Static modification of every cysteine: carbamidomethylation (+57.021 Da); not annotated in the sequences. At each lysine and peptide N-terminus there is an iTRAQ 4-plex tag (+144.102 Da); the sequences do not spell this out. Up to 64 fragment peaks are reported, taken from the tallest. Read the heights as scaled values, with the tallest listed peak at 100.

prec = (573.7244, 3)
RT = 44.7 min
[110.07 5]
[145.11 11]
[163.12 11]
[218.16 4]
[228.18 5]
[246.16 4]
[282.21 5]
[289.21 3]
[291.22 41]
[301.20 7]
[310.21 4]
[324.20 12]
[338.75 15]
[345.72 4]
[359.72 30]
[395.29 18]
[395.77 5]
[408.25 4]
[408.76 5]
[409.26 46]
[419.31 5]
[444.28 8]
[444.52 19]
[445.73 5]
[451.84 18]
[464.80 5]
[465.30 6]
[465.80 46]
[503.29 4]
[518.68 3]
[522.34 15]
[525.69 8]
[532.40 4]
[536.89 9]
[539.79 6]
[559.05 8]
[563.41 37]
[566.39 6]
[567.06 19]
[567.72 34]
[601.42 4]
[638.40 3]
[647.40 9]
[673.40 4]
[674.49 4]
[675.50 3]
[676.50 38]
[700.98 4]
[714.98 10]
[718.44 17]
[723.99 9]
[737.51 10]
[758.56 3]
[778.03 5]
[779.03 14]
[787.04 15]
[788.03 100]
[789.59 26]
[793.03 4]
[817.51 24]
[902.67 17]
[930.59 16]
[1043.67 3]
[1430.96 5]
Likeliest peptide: TKEAVLLLKK [99%]
Modified residues: only the fixed ones
Precursor mass error: -0.2 ppm
Share of listed intensity explained: 59%
Bond coverage: 9 of 9
Protein: Large ribosomal subunit protein uL4 (RPL4, P36578)
Residues: 164-173
Species: Homo sapiens
Order not fixed by the main ion series: none
Ions assigned: 409.26 b5 2+ | 465.80 b6 2+ | 291.22 y1 | 676.50 y3 | 563.41 y2 | 567.72 p-H2O 3+ | 359.72 b4 2+ | 789.59 y4 | 817.51 b5 | 451.84 y5 2+ | 902.67 y5 | 718.44 b4 | 930.59 b6 | 522.34 b7 2+ | 338.75 y3 2+ | 324.20 b3 2+ | 145.11 tag ion | 714.98 b9 2+ | 737.51 y9 2+ | 536.89 y7 2+ | 647.40 b3 | 282.21 y2 2+ | 601.42 y8 2+ | 246.16 b1 | 218.16 a1 | 1043.67 b7

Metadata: The sample material stems from Homo sapiens. iTRAQ 4-plex labelled peptides from HCT116 clones, SCX fractionation, reversed-phase LC-MS/MS on LTQ Orbitrap Velos with HCD (and CID) fragmentation. Conditions of this sample: strain: HCT116; material: cells; health: colorectal cancer; itraq mix: metastatic clone (116, 117) vs non-metastatic parent clone (114, 115). Proteolysis: trypsin. What were the spectra measured on? LTQ Orbitrap Velos.